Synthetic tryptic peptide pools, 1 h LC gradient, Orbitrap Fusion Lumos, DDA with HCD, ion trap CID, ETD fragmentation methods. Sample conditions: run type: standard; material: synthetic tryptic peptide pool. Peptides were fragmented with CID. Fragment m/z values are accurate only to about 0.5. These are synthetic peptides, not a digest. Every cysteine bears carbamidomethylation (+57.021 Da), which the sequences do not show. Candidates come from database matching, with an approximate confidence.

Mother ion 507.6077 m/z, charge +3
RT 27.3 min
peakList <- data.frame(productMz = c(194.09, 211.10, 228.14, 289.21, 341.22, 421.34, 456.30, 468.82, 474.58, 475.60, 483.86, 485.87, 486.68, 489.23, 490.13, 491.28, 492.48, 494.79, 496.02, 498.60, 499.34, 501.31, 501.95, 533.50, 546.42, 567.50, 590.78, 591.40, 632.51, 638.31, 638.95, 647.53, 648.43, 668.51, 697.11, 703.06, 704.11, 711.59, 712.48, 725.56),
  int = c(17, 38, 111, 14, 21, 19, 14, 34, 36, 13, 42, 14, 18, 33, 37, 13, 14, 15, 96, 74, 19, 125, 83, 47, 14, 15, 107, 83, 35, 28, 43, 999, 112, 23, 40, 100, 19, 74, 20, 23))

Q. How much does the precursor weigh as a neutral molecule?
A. 1519.801 Da = 3 × (m/z − 1.00728).

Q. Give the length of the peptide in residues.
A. 14 residues long.

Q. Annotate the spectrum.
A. 211.10 = b2-NH3+, 228.14 = b2+, 341.22 = b3+, 483.86 = y9++, 489.23 = y5+, 501.95 = p-H2O+++, 533.50 = y10++, 590.78 = y11++, 638.31 = y12-H2O++, 647.53 = y12++, 711.59 = y13++

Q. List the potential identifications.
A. VQIDVYEKGTVGGR
Assignment confidence: 0.99

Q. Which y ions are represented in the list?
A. y5, y9, y10, y11, y12 and y13.

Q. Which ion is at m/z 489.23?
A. At m/z 489.23 the ion is y5+, which denotes the last 5 residues (TVGGR), charge 1+.